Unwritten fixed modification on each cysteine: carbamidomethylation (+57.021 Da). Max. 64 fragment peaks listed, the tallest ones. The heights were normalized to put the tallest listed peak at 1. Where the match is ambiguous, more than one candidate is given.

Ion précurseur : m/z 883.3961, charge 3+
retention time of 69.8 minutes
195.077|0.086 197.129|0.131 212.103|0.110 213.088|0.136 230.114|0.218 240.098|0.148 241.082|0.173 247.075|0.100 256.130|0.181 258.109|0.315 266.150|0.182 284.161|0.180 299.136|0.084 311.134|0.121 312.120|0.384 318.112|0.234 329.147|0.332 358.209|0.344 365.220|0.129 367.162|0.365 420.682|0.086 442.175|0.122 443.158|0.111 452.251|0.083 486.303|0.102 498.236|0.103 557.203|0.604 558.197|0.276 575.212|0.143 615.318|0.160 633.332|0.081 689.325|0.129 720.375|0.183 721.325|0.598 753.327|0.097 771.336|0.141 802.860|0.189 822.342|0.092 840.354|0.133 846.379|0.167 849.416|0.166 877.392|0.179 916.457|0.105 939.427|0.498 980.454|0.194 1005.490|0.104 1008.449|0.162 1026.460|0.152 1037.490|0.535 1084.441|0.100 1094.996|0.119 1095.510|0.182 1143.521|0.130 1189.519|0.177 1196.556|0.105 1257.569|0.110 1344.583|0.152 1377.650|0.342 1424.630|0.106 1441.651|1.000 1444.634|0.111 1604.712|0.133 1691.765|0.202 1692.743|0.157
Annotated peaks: 197.13 [int. PV], 212.10 [int. PN], 213.09 [int. DP], 230.11 [a(2)+], 240.10 [b(2)-H2O+], 241.08 [b(2)-NH3+], 247.08 [int. MD], 258.11 [b(2)+], 266.15 [int. PVS-H2O], 284.16 [int. PVS], 299.14 [int. PSN], 311.13 [b(3)-H2O+], 312.12 [b(3)-NH3+], 318.11 [int. AMD], 329.15 [b(3)+], 358.21 [y(3)+], 442.18 [b(4)-H2O+], 443.16 [b(4)-NH3+], 486.30 [y(4)+], 557.20 [b(5)-H2O+], 558.20 [b(5)-NH3+], 575.21 [b(5)+], 633.33 [y(5)+], 689.33 [y(12)-CH4SO++], 720.38 [y(6)+], 721.33 [y(12)++], 753.33 [b(7)-H2O+], 771.34 [b(7)+], 802.86 [y(13)++], 840.35 [b(8)-H2O+], 846.38 [y(14)++], 849.42 [y(7)+], 877.39 [p-H2O+++], 916.46 [y(8)-CH4SO+], 939.43 [y(16)++], 980.45 [y(8)+], 1005.49 [y(18)-CH4SO++], 1026.46 [b(10)-H2O+], 1037.49 [y(18)++], 1095.00 [y(19)++], 1143.52 [y(9)+], 1189.52 [b(11)-H2O+], 1257.57 [y(10)+], 1344.58 [y(11)+], 1377.65 [y(12)-CH4SO+], 1424.63 [y(12)-NH3+], 1441.65 [y(12)+], 1604.71 [y(13)+], 1691.77 [y(14)+]
Ranking: {"QEAMDPVSVSYPSNYMESM[Oxidation]KPNK": "near certain"}
PTMs: oxidation on M19 | Monoisotopic mass: 2647.1604 Da | Precursor error: +2.3 ppm | Explained intensity: 84% | From protein: Krueppel-like factor 3 (KLF3, P57682) | Protein positions: 11-33 | Organism: Homo sapiens | Observed mass: 2647.166 Da

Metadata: Origin (species): Homo sapiens. Conditions of this sample: treatment: SP1 motif DNA; method: label-free. Protease: trypsin. The experiment used HCD for fragmentation.